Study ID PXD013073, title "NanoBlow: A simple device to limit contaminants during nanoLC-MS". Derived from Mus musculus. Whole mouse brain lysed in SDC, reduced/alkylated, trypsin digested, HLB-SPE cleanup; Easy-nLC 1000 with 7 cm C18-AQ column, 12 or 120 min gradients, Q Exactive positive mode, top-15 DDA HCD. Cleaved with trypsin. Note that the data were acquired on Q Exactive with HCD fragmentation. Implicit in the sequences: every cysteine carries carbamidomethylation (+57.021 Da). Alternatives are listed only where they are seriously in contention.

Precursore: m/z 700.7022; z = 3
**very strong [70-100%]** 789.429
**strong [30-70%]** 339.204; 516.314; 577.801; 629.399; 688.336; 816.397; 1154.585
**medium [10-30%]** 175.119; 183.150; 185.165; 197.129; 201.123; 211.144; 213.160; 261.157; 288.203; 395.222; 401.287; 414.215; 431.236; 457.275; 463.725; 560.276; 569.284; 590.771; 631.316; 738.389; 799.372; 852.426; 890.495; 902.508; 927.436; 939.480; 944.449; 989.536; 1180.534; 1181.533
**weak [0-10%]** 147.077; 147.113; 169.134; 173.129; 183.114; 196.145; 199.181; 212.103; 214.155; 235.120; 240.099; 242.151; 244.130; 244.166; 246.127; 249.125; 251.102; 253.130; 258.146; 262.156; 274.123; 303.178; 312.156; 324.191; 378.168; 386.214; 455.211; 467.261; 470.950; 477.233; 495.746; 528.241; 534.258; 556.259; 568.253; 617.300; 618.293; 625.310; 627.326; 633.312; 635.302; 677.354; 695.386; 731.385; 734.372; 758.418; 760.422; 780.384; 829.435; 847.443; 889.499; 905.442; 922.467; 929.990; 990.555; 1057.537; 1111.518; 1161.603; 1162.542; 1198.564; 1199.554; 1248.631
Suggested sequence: LVTFESVAVPLQQGAEQQR
Est. probability: 0.90
Formula: C92H150N26O30
Monoisotopic mass: 2099.1011 Da
Explained intensity: 38%
Bond coverage: 13 of 18
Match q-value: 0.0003
Protein: Protein transport protein Sec31A (Sec31a, Q3UPL0)
Location: 404-422
Organism: Mus musculus
Stretches of unproven order: L1-V2, T3-S6, V7-A8
Peak identities:
175.119  y1
185.165  a2
213.160  b2
258.146  internal-SVA
303.178  y2
339.204  internal-PLQ
378.168  internal-TFE
414.215  y3-NH3
431.236  y3
463.725  y8-H2O^2+
467.261  internal-PLQQ
477.233  internal-VTFE
560.276  y4
569.284  y10-NH3^2+
577.801  y10^2+
627.326  y11^2+
631.316  y5
677.354  b6
688.336  y6
758.418  b7-H2O
799.372  y7-NH3
816.397  y7
829.435  b8-H2O
847.443  b8
927.436  y8-NH3
944.449  y8
1057.537  y9
1154.585  y10